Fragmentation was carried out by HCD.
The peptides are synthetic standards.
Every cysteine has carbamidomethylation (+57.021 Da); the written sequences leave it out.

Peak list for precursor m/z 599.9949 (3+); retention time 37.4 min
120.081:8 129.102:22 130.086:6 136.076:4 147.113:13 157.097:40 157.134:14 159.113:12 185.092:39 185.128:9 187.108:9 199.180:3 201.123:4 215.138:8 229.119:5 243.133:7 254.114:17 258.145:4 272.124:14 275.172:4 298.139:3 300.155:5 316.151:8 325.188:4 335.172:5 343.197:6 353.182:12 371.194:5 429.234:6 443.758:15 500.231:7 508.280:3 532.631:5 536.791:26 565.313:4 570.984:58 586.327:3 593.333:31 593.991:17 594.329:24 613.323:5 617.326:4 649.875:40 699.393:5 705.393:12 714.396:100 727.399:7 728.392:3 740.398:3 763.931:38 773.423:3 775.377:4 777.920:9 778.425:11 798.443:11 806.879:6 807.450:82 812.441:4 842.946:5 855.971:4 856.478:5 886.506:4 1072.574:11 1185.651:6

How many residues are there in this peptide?
It has 17 residues.

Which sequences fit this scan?
SPSVELLGEIRSPSAQK, 99%

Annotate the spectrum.
129.102 (y1-H2O+), 130.086 (y1-NH3+), 147.113 (y1+), 157.097 (a2+), 159.113 (int(SV-CO)), 185.092 (b2+), 187.108 (int(SV)), 201.123 (int(VE-CO)), 215.138 (int(EL-CO)), 229.119 (int(VE)), 243.133 (int(EL)), 254.114 (b3-H2O+), 258.145 (y2-NH3+), 272.124 (b3+), 275.172 (y2+), 298.139 (int(SVE-H2O)), 300.155 (int(LGE)), 316.151 (int(SVE)), 343.197 (a4+), 353.182 (b4-H2O+), 371.194 (b4+), 429.234 (int(SVEL)), 443.758 (y8++), 500.231 (b5+), 508.280 (y9++), 536.791 (y10++), 570.984 (y16+++), 593.333 (y11++), 593.991 (precursor-H2O+++), 594.329 (precursor-H2O+++ 13C), 613.323 (b6+), 617.326 (y6+), 649.875 (y12++), 705.393 (y13-H2O++), 714.396 (y13++), 763.931 (y14++), 773.423 (y7+), 798.443 (y15-H2O++), 807.450 (y15++), 855.971 (y16++), 856.478 (y16++ 13C), 886.506 (y8+), 1072.574 (y10+), 1185.651 (y11+)